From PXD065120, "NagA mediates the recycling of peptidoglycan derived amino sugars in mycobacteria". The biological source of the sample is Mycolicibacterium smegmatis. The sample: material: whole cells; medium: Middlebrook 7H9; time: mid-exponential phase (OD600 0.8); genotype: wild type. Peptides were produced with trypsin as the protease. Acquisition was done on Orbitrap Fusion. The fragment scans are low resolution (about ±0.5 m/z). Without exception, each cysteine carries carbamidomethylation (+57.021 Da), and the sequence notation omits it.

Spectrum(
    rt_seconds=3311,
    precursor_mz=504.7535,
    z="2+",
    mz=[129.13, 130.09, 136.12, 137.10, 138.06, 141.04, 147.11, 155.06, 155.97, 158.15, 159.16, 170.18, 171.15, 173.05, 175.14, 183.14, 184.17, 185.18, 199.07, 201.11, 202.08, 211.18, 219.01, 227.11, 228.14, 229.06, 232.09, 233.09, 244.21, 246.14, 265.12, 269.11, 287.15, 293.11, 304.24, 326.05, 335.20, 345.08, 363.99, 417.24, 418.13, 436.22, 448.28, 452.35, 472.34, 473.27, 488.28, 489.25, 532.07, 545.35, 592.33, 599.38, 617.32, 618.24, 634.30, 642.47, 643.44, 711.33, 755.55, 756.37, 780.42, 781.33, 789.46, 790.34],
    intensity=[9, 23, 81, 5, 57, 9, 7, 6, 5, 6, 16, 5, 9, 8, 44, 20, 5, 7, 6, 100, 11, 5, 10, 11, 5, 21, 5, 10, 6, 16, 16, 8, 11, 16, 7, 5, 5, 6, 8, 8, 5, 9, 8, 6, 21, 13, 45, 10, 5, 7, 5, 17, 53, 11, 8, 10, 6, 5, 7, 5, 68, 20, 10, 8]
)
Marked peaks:
ion	m/z
y1 +R	175.14
y2 +E	304.24
y3 +I	417.24
y4 +A	488.28
y5 +E	617.32
y6 +Y	780.42
b2 +DL	229.06
b5 +YEA	592.33
y1-NH3	158.15
y2-NH3	287.15
b2-H2O	211.18
a2	201.11
Y immonium	136.12
y4 isotope	489.25
y5 isotope	618.24
y6 isotope	781.33
Interpretation: DLYEAIER (near certain, 99%)
Modified residues: none | Theoretical neutral mass: 1007.4924 Da | Error: +0.1 ppm | Intensity explained: 50% | Cleavages seen: 6 of 7 | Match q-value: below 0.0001 | Order taken from the database: D1-L2